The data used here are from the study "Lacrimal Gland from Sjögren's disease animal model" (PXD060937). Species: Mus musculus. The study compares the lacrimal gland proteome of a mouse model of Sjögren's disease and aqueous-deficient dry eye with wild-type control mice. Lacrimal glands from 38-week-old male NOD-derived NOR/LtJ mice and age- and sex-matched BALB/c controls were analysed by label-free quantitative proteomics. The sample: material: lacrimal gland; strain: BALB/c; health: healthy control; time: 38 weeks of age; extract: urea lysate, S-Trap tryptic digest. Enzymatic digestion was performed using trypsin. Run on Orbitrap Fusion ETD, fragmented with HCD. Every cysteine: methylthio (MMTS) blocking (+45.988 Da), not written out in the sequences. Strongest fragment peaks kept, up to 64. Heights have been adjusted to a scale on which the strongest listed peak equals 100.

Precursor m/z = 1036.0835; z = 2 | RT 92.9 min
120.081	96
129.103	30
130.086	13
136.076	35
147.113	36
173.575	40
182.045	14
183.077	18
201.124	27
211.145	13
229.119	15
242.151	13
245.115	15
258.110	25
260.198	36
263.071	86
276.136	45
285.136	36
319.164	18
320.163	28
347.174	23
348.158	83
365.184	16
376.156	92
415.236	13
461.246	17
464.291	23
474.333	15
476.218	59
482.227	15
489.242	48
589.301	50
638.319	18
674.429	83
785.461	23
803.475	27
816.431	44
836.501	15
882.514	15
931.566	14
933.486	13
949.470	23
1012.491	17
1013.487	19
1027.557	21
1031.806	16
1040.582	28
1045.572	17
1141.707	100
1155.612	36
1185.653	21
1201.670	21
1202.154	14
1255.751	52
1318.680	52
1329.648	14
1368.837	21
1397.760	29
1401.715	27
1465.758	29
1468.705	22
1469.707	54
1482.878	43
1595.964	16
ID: [Acetyl]-SAFQINLNPLKEPLGFIK
Estimated probability: 99%
Mods: acetylation on the N-terminus | Molecular formula: C98H155N23O26 | Mass error: +0.5 ppm | Explained intensity: 51% | Backbone bonds with an ion: 12 of 17 | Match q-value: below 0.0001 | Protein: Synaptophysin-like protein 1 (Sypl1, O09117) | Observed mass: 2070.152 Da | Residues whose order the peaks leave open: S1-F3, P9-L10, P13-L14, G15-F16
Marked peaks: 120.081 immonium F | 129.103 y1-H2O | 130.086 y1-NH3 | 147.113 y1 | 183.077 b2-H2O | 211.145 int. PL | 242.151 int. QI | 260.198 y2 | 276.136 int. FQ | 320.163 a3 | 347.174 int. AFQ | 348.158 b3 | 415.236 int. PLGF | 464.291 y4 | 476.218 b4 | 589.301 b5 | 674.429 y6 | 785.461 y7-H2O | 803.475 y7 | 816.431 b7 | 931.566 y8 | 1141.707 y10 | 1255.751 y11 | 1368.837 y12 | 1397.760 b12 | 1482.878 y13 | 1595.964 y14